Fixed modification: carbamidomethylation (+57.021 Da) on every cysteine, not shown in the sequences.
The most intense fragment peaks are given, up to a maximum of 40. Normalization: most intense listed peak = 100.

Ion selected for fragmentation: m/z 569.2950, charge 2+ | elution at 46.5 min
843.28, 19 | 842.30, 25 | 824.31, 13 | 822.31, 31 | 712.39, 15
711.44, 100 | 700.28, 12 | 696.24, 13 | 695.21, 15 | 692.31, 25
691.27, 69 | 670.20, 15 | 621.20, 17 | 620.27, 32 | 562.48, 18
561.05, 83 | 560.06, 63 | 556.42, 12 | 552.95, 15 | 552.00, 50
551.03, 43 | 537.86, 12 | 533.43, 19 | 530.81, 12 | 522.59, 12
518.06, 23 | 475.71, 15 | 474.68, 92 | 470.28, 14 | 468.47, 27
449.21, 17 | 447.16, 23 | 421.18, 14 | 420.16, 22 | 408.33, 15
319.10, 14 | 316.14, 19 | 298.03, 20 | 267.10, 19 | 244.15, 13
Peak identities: 319.10: y(3) +TAK | 420.16: y(4) +T | 533.43: y(5) +I | 267.10: y(5)^2 | 620.27: y(6) +S | 691.27: y(7) +A | 822.31: y(8) +M | 468.47: y(9)^2 +L | 316.14: b(3) +DSL | 447.16: b(4) +M | 518.06: b(5) +A | 298.03: b(3)-H2O | 700.28: b(7)-H2O | 560.06: parent-H2O^2 | 561.05: parent-NH3^2 | 621.20: y(6) isotope | 692.31: y(7) isotope
Peptide matches:
* DSLMASITTAK (very strong, 99%)
Modifications: none
Molecular formula: C47H84N12O18S
Precursor error: +0.6 ppm
Order taken from the database: D1-S2, T9-K11

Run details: Proteolysis: trypsin. Fragmentation mode: CID. MS2 resolution: low (0.5 m/z tolerance).